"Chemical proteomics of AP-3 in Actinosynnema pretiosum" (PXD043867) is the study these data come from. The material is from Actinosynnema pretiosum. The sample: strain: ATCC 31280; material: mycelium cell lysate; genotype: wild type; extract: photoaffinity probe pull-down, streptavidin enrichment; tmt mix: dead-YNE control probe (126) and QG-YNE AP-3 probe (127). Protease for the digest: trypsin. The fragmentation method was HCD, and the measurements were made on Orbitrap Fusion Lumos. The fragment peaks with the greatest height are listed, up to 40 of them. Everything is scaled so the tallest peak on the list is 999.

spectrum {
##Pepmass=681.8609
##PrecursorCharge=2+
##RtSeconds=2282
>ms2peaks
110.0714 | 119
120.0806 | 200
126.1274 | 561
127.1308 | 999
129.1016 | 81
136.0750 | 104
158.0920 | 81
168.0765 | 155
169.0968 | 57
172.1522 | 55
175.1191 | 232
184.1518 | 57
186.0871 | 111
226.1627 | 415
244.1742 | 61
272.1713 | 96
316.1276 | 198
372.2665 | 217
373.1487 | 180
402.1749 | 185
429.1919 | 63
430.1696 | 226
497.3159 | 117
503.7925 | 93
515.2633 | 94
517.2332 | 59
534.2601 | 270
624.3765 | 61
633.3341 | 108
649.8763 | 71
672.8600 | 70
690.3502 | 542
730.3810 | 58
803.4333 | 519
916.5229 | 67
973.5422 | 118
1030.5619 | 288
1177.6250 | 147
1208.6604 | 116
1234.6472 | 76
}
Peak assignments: 175.1191 (y1) | 534.2601 (y6) | 633.3341 (y7) | 690.3502 (y8) | 803.4333 (y9) | 916.5229 (y10) | 973.5422 (y11) | 1030.5619 (y12) | 1177.6250 (y13) | 1234.6472 (y14) | 186.0871 (b2) | 730.3810 (b8) | 517.2332 (y6-NH3) | 168.0765 (b2-H2O) | 316.1276 (b3-NH3) | 373.1487 (b4-NH3) | 429.1919 (b5-H2O) | 430.1696 (b5-NH3) | 158.0920 (a2) | 672.8600 (precursor-H2O++) | 120.0806 (imm. F)
Proposed peptide: QGFGGILGVGGGSTR
Confidence in the match: near certain, 99%
PTMs: none | Molecular formula: C58H95N19O19 | Precursor mass error: +1.5 ppm | Cleavages seen: 10 of 14 | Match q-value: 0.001 | Source protein: Probable cytosol aminopeptidase (pepA, A0AA45LB24) | Precursor neutral mass: 1361.707 Da | Order not fixed by the main ion series: G10-T14